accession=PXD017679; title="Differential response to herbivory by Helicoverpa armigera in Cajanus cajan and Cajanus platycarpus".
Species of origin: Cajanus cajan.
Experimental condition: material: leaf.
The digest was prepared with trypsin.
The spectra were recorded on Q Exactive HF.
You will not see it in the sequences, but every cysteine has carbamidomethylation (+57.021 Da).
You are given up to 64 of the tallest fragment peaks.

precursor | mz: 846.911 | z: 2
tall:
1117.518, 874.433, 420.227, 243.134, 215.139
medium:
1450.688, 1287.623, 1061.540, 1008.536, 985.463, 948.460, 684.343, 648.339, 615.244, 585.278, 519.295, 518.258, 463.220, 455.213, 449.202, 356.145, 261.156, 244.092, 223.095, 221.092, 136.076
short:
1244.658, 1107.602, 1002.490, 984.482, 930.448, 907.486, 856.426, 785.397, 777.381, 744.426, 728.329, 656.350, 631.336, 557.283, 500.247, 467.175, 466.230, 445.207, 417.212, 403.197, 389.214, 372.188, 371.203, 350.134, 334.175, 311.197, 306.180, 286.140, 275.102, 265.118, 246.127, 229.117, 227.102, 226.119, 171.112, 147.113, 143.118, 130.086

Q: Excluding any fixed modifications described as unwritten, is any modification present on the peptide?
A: No, nothing to report.

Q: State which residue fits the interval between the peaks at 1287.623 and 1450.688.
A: Between the peaks lies a gap of 163.065, matching tyrosine (Y), for which the residue mass is 163.063.

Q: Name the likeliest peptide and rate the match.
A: IEYGIDQPEEVCIK (prob. 0.99)

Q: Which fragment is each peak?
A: 130.09 is y1-NH3 | 136.08 is immonium Y | 143.12 is GI-CO internal | 147.11 is y1 | 171.11 is GI internal | 215.14 is a2 | 221.09 is YG internal | 226.12 is QP internal | 227.10 is PE internal | 229.12 is ID internal | 243.13 is b2 | 244.09 is DQ internal | 286.14 is GID internal | 334.18 is YGI internal | 350.13 is EYG internal | 356.15 is PEE internal | 403.20 is y3-NH3 | 420.23 is y3 | 445.21 is b4-H2O | 449.20 is YGID internal | 455.21 is PEEV internal | 463.22 is b4 | 519.30 is y4 | 615.24 is PEEVC internal | 648.34 is y5 | 728.33 is PEEVCI internal | 777.38 is y6 | 856.43 is y7-H2O | 874.43 is y7 | 984.48 is y8-H2O | 985.46 is y8-NH3 | 1002.49 is y8 | 1117.52 is y9 | 1287.62 is y11 | 1450.69 is y12

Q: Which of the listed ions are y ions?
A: y1, y3, y4, y5, y6, y7, y8, y9, y11 and y12.

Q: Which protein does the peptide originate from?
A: NAD(P)H-quinone oxidoreductase subunit J, chloroplastic (ndhJ, A0A1D8DAP6), residues 74 to 87.

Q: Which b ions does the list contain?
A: b2 and b4.